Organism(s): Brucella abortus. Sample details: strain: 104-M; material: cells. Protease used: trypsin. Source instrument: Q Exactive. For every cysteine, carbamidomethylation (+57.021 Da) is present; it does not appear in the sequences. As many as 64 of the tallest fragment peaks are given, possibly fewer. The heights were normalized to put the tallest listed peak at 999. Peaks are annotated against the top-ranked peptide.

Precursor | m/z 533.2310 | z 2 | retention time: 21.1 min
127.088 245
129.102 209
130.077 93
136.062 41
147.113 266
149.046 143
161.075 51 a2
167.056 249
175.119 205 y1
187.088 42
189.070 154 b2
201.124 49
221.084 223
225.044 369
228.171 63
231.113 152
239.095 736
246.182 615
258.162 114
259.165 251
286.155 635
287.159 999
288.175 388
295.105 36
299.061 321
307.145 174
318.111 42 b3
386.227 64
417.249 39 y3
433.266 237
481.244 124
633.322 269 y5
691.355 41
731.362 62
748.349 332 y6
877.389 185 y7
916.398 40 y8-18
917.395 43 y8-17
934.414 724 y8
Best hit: MGEDSEEIR
Match confidence: 99%
PTMs: none | Elemental formula: C41H68N12O19S | Matched intensity: 23% | Bond coverage: 6 of 8 | Protein match: Oxidoreductase, short-chain dehydrogenase/reductase family (BruAb2_0953, Q576U9) | Location: 198-206 | Protein's organism: Brucella abortus | Stretches of unproven order: S5-E6, E7-I8